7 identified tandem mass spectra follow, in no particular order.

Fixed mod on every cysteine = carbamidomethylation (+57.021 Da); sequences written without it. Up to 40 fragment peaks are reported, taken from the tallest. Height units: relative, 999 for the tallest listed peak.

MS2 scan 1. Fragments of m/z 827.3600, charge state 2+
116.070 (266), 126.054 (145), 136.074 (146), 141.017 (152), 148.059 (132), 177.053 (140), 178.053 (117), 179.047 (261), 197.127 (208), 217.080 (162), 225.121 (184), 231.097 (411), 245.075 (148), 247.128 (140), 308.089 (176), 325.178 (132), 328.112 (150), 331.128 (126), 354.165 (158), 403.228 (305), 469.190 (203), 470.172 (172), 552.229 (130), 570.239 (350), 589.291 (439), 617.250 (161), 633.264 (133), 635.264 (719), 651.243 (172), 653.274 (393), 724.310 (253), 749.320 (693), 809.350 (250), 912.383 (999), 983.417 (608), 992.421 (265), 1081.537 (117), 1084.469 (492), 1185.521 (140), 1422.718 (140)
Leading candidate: [-17.0265]-QLEDTTAYCGERVE (confidence 0.99)
Matched intensity: 60% | Species: Homo sapiens
Fragment assignments:
| m/z | ion |
|---|---|
| 136.074 | immonium Y |
| 148.059 | y1 |
| 197.127 | a2 |
| 217.080 | internal DT |
| 225.121 | b2 |
| 245.075 | internal ED |
| 247.128 | y2 |
| 354.165 | b3 |
| 403.228 | y3 |
| 469.190 | b4 |
| 552.229 | b5-H2O |
| 570.239 | b5 |
| 589.291 | y5 |
| 653.274 | b6-H2O |
| 724.310 | b7-H2O |
| 749.320 | y6 |
| 912.383 | y7 |
| 983.417 | y8 |
| 1084.469 | y9 |
| 1185.521 | y10 |

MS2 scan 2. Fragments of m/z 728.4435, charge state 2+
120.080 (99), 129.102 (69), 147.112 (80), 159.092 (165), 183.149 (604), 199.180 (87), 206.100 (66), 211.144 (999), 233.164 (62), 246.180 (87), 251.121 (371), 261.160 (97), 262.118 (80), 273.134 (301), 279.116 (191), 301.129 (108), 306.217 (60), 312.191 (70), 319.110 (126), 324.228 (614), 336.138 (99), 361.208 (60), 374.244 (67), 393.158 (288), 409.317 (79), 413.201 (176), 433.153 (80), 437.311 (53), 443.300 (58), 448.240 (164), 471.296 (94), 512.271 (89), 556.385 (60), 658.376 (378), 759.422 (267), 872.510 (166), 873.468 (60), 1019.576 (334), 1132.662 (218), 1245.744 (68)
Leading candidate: LPLIFITPLSDVK (confidence 0.99)
Matched intensity: 70% | Species: Homo sapiens
Fragment assignments:
| m/z | ion |
|---|---|
| 120.080 | immonium F |
| 129.102 | y1-H2O |
| 147.112 | y1 |
| 183.149 | a2 |
| 211.144 | b2 |
| 233.164 | internal IF-CO |
| 246.180 | y2 |
| 261.160 | internal IF |
| 306.217 | b3-H2O |
| 312.191 | internal ITP |
| 324.228 | b3 |
| 361.208 | y3 |
| 374.244 | internal LIF |
| 409.317 | a4 |
| 413.201 | internal PLSD |
| 437.311 | b4 |
| 448.240 | y4 |
| 471.296 | internal PLIF |
| 512.271 | internal PLSDV |
| 658.376 | y6 |
| 759.422 | y7 |
| 872.510 | y8 |
| 1019.576 | y9 |
| 1132.662 | y10 |
| 1245.744 | y11 |

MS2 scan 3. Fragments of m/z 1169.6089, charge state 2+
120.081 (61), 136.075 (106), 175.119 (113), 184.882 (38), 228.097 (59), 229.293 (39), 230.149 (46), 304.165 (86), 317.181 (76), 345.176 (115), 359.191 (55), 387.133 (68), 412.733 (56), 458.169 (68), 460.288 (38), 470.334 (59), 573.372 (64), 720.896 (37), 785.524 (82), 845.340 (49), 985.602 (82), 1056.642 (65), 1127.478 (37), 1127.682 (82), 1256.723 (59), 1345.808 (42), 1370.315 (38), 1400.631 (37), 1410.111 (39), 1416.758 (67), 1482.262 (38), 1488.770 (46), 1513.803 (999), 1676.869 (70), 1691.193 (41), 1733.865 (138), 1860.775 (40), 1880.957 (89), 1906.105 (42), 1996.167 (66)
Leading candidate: ISTGVFGYPCEAAAEIVLATLR (confidence 0.99)
Matched intensity: 69% | Species: Homo sapiens
Fragment assignments:
| m/z | ion |
|---|---|
| 120.081 | immonium F |
| 136.075 | immonium Y |
| 175.119 | y1 |
| 304.165 | internal GVF |
| 345.176 | internal STGV |
| 359.191 | b4 |
| 387.133 | internal PCE |
| 458.169 | internal PCEA |
| 460.288 | y4 |
| 573.372 | y5 |
| 785.524 | y7 |
| 985.602 | y9 |
| 1056.642 | y10 |
| 1127.682 | y11 |
| 1256.723 | y12 |
| 1416.758 | y13 |
| 1513.803 | y14 |
| 1676.869 | y15 |
| 1880.957 | y17 |

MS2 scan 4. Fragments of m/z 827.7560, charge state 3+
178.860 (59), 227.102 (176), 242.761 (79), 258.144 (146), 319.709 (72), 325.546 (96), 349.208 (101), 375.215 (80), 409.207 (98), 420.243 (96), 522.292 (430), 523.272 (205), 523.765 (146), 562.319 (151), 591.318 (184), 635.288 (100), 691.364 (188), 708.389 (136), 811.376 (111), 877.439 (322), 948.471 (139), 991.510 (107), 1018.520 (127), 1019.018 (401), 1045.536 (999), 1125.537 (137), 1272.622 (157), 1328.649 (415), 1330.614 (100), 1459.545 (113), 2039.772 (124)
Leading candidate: SGISTPPDVLSVGPEPAWEAAATTK (confidence 0.90)
Matched intensity: 62% | Species: Homo sapiens
Fragment assignments:
| m/z | ion |
|---|---|
| 227.102 | internal PE |
| 258.144 | b3 |
| 349.208 | y3 |
| 409.207 | internal PPDV |
| 420.243 | y4 |
| 522.292 | internal PPDVL |
| 523.272 | y10²⁺ |
| 562.319 | y6 |
| 691.364 | y7 |
| 877.439 | y8 |
| 948.471 | y9 |
| 1018.520 | y20²⁺ |
| 1045.536 | y10 |
| 1328.649 | y13 |

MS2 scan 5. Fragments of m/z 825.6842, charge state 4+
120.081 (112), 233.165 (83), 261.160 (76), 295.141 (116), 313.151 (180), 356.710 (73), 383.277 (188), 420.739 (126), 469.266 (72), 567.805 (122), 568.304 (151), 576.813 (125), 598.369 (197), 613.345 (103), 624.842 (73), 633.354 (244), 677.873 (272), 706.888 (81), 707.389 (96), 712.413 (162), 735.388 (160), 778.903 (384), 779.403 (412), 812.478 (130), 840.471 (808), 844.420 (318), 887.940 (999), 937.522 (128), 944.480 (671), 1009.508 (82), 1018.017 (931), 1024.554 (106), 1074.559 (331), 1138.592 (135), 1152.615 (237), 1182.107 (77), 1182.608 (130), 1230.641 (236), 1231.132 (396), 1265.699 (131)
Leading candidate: RLLSQNQPSQIFLSMSDNFRPVQPLNNR (confidence 0.99)
Matched intensity: 100% | Species: Homo sapiens
Fragment assignments:
| m/z | ion |
|---|---|
| 120.081 | immonium F |
| 233.165 | internal IF-CO |
| 261.160 | internal IF |
| 295.141 | internal QPS-H2O |
| 313.151 | internal QPS |
| 356.710 | b6²⁺ |
| 383.277 | b3 |
| 420.739 | b7²⁺ |
| 469.266 | b8²⁺ |
| 567.805 | b10-H2O²⁺ |
| 568.304 | b10-NH3²⁺ |
| 576.813 | b10²⁺ |
| 598.369 | b5 |
| 613.345 | y5 |
| 624.842 | b11-NH3²⁺ |
| 633.354 | b11²⁺ |
| 677.873 | y11²⁺ |
| 706.888 | b12²⁺ |
| 707.389 | b12²⁺ iso1 |
| 712.413 | b6 |
| 735.388 | y12²⁺ |
| 778.903 | y13²⁺ |
| 779.403 | y13²⁺ iso1 |
| 812.478 | a7 |
| 840.471 | b7 |
| 844.420 | y14²⁺ |
| 887.940 | y15²⁺ |
| 937.522 | b8 |
| 944.480 | y16²⁺ |
| 1009.508 | y17-NH3²⁺ |
| 1018.017 | y17²⁺ |
| 1024.554 | b9 |
| 1074.559 | y18²⁺ |
| 1138.592 | y19²⁺ |
| 1152.615 | b10 |
| 1182.107 | b20²⁺ |
| 1182.608 | b20²⁺ iso1 |
| 1230.641 | b21²⁺ |
| 1231.132 | b21²⁺ iso1 |
| 1265.699 | b11 |

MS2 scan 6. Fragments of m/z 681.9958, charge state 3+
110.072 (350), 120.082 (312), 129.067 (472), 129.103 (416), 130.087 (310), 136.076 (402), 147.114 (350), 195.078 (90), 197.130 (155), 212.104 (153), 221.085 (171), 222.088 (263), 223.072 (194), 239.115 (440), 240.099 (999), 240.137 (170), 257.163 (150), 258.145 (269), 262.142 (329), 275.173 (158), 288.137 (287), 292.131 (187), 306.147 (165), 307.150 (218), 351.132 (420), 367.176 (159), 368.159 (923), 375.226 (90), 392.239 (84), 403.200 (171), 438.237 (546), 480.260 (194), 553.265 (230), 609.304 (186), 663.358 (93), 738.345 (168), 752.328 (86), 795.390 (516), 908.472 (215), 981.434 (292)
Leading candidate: QQQLEEQDHLLEDYQK (confidence 0.90)
Matched intensity: 66% | Species: Homo sapiens
Fragment assignments:
| m/z | ion |
|---|---|
| 110.072 | immonium H |
| 129.103 | y1-H2O |
| 130.087 | y1-NH3 |
| 136.076 | immonium Y |
| 147.114 | y1 |
| 239.115 | b2-H2O |
| 240.099 | b2-NH3 |
| 257.163 | y2-H2O |
| 258.145 | y2-NH3 |
| 275.173 | y2 |
| 292.131 | internal YQ |
| 367.176 | b3-H2O |
| 368.159 | b3-NH3 |
| 438.237 | y3 |
| 480.260 | b4-H2O |
| 553.265 | y4 |
| 609.304 | b5-H2O |
| 738.345 | b6-H2O |
| 795.390 | y6 |
| 908.472 | y7 |
| 981.434 | b8-H2O |

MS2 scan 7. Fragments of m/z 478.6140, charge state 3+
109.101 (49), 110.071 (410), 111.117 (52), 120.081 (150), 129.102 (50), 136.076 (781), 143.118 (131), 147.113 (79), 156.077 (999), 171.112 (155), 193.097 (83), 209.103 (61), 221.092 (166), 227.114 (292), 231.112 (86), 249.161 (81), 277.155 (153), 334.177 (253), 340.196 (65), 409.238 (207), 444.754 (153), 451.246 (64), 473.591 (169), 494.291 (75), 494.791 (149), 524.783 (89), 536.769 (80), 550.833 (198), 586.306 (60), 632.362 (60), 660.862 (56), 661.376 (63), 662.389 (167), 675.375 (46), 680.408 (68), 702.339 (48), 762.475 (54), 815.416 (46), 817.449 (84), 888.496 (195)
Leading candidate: LGYLVAHNLLLAH (confidence 0.99)
Matched intensity: 74% | Species: Homo sapiens
Fragment assignments:
| m/z | ion |
|---|---|
| 110.071 | immonium H |
| 136.076 | immonium Y |
| 143.118 | a2 |
| 156.077 | y1 |
| 171.112 | b2 |
| 193.097 | internal GY-CO |
| 209.103 | y2-H2O |
| 221.092 | internal GY |
| 227.114 | y2 |
| 249.161 | internal YL-CO |
| 277.155 | internal YL |
| 334.177 | b3 |
| 340.196 | y3 |
| 409.238 | y7²⁺ |
| 444.754 | y8²⁺ |
| 494.291 | y9²⁺ |
| 550.833 | y10²⁺ |
| 632.362 | y11²⁺ |
| 680.408 | y6 |
| 888.496 | y8 |

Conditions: Organism of origin: Homo sapiens. Method used for fragmentation: HCD.